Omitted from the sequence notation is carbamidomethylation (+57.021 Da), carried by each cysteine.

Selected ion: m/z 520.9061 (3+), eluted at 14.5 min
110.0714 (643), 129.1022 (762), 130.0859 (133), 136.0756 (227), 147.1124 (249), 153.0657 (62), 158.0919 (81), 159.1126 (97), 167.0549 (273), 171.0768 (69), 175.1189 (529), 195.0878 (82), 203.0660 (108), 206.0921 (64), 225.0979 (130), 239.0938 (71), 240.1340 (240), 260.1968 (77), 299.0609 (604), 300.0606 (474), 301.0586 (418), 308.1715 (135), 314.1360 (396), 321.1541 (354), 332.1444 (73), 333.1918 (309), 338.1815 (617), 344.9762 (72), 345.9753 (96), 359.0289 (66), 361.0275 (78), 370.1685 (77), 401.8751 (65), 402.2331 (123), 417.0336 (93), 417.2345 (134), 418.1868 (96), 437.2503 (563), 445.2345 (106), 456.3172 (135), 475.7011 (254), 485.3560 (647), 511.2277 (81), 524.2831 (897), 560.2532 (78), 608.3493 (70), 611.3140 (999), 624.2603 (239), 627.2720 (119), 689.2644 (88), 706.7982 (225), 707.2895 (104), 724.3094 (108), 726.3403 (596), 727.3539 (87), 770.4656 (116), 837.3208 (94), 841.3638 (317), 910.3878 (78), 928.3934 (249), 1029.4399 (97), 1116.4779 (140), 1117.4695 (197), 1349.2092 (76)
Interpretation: IGHHSTSDDSSVYR, probability 99%
Mods: none
Theoretical neutral mass: 1559.6964 Da
Precursor mass error: +0.0 ppm
Matched intensity: 52%
Bond coverage: 12 of 13
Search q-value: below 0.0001
Precursor neutral mass: 1559.696 Da
Order taken from the database: G2-H3
Assigned peaks:
110.07: imm H
136.08: imm Y
158.09: y(1)-NH3
175.12: y(1)
195.09: GH internal
203.07: SD internal
225.10: HS internal
308.17: b(3)
321.15: y(2)-NH3
332.14: GHH internal
338.18: y(2)
417.23: a(4)
418.19: b(8)^2+
437.25: y(3)
445.23: b(4)
475.70: b(9)^2+
524.28: y(4)
611.31: y(5)
627.27: y(11)^2+
724.31: y(13)^2+
726.34: y(6)
841.36: y(7)
910.39: y(8)-H2O
928.39: y(8)
1029.44: y(9)
1116.48: y(10)

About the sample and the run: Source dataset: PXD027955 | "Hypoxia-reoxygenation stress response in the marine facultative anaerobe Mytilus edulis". Sampled organism(s): Mytilus edulis. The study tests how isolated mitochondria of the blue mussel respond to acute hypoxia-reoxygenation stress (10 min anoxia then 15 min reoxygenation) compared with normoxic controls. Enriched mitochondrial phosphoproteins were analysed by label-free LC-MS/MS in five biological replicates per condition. Sample conditions: material: digestive gland mitochondria; extract: phosphoprotein enrichment; treatment: normoxic control. Protease used: trypsin. The mass spectrometer was Q Exactive.